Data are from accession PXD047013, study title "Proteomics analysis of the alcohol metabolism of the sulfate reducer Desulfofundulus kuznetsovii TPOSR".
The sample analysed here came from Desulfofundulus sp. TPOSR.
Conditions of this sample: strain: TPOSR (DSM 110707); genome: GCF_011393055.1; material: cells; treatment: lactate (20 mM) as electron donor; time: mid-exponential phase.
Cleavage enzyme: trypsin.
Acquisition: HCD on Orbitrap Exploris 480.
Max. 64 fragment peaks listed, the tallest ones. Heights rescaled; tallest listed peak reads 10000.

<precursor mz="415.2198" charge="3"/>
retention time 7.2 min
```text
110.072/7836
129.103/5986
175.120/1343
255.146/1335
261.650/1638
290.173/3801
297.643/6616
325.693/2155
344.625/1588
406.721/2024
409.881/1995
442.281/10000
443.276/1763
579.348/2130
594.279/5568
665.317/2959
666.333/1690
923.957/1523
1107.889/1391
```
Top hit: RAHNDAHGLPR, probability 0.90
Theoretical neutral mass: 1242.6330 Da
Precursor mass error: +3.7 ppm
Intensity explained: 66%
Backbone bonds with an ion: 4 of 10
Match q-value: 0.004
From protein: HD/PDEase domain-containing protein (SAMN02745219_00602, A0A1M6C5E8)
Neutral mass: 1242.638 Da
Cleavage: one end was not made by the enzyme
Peak assignments: 175.120: y1; 442.281: y4; 290.173: y5++; 325.693: y6++; 594.279: b5; 297.643: b5++; 665.317: b6; 255.146: y2-NH3; 110.072: imm H